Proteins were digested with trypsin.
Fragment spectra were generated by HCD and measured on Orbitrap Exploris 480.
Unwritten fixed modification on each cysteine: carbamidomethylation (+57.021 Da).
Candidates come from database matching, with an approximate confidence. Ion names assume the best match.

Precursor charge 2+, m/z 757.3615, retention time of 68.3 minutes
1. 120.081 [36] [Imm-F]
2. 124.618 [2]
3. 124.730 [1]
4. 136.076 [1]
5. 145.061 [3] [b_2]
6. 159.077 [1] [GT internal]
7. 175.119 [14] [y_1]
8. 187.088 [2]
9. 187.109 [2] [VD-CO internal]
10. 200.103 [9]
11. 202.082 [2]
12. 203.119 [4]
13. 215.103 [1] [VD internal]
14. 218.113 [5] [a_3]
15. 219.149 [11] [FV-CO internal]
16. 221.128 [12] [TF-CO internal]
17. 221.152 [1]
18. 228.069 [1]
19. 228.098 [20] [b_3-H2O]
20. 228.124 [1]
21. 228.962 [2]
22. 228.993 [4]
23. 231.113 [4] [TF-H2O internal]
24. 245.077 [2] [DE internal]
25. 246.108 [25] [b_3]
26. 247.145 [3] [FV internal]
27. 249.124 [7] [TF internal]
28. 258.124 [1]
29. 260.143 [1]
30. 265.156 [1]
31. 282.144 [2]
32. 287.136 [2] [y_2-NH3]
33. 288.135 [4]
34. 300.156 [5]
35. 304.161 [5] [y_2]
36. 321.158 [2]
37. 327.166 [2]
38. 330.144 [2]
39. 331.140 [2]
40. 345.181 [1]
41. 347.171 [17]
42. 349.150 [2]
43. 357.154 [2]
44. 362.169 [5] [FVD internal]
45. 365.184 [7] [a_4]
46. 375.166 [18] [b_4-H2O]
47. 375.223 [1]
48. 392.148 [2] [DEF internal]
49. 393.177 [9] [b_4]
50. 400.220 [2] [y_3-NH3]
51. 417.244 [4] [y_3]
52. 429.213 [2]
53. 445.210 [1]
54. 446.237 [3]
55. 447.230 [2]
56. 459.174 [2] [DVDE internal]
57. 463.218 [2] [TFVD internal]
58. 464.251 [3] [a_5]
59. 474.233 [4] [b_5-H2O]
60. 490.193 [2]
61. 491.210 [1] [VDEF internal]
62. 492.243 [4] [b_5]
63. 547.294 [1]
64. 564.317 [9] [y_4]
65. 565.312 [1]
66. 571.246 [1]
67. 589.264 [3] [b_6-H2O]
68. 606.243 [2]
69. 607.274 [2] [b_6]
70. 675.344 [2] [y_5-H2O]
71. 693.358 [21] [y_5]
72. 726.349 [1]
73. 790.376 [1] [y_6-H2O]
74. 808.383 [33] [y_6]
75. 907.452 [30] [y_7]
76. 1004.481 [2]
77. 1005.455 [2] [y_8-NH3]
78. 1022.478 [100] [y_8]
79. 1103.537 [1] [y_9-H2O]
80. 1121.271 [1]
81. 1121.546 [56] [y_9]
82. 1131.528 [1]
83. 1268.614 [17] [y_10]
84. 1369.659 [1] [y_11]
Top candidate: SGTFVDVDEFLER - 99%
Mods: none; Theoretical neutral mass: 1512.7096 Da; Precursor mass error: -0.8 ppm; Precursor neutral mass: 1512.708 Da; Stretches of unproven order: S1-G2